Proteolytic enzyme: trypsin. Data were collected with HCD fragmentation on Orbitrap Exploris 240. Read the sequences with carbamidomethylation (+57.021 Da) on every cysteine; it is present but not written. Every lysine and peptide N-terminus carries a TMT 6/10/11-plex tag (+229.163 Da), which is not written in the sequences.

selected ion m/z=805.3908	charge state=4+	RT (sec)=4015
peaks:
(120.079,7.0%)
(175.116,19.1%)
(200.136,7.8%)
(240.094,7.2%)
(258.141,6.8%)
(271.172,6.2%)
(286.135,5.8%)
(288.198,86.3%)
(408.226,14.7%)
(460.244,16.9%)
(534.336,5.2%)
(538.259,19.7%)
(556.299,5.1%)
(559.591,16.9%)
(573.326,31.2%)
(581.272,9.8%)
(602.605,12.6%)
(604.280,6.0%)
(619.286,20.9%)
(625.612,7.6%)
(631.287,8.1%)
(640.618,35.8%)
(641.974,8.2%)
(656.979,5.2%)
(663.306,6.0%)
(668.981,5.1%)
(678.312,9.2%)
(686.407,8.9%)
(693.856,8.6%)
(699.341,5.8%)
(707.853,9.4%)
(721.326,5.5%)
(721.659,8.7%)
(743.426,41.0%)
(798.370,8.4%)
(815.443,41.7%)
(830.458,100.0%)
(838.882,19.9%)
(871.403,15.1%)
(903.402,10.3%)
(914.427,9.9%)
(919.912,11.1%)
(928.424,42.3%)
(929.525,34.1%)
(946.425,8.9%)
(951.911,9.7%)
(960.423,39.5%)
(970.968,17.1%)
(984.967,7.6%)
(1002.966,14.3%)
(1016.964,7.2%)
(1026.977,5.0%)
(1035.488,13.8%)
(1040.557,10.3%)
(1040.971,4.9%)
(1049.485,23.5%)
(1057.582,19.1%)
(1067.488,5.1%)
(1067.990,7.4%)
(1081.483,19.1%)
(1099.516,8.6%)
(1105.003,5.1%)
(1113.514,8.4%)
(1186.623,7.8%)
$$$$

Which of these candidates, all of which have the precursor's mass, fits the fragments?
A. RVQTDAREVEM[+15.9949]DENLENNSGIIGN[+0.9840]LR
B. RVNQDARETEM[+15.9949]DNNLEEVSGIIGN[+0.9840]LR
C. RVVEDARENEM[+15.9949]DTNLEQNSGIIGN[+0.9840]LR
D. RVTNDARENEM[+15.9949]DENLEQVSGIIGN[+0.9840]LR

D, that is, RVTNDARENEM[+15.9949]DENLEQVSGIIGN[+0.9840]LR. Matches (b and y ions) = 7 for A, 8 for B, 7 for C and 23 for D.

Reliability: very strong, 99%
Fragment matches: 175.116 (y1); 258.141 (internal SGI); 271.172 (y2-NH3); 286.135 (internal IGN[+0.9840]); 288.198 (y2); 408.226 (b5++); 460.244 (y4); 556.299 (y5-NH3); 559.591 (b12+++); 573.326 (y5); 602.605 (b13+++); 640.618 (b14+++); 678.312 (b15+++); 686.407 (y6); 699.341 (b10-NH3++); 707.853 (b10++); 721.326 (b16+++); 721.659 (b16+++ isotope); 743.426 (y7); 815.443 (b5); 830.458 (y8); 838.882 (b12++); 903.402 (b13++); 929.525 (y9); 951.911 (b14-NH3++); 960.423 (b14++); 1016.964 (b15++); 1040.557 (y10-NH3); 1057.582 (y10); 1081.483 (b16++); 1186.623 (y11)